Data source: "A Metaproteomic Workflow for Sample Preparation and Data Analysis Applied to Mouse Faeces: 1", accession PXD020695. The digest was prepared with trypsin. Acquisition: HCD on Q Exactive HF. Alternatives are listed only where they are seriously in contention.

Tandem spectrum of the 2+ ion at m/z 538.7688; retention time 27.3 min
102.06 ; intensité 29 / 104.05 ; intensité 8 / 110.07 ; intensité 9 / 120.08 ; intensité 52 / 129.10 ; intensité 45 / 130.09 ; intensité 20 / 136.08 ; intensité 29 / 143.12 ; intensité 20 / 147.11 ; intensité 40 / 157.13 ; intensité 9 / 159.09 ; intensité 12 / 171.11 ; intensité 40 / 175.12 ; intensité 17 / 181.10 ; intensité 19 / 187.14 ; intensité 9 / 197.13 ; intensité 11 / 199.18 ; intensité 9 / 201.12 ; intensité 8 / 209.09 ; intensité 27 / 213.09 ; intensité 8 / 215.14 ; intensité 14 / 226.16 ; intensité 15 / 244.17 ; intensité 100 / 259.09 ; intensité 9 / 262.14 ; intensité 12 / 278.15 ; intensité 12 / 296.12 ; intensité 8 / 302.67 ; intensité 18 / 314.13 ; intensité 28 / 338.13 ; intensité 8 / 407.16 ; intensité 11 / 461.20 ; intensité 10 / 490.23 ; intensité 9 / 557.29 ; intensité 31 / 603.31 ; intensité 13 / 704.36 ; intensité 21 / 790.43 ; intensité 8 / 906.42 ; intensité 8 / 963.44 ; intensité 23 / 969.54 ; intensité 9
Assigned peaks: none
Proposed peptide: unassigned
Precursor neutral mass: 1075.523 Da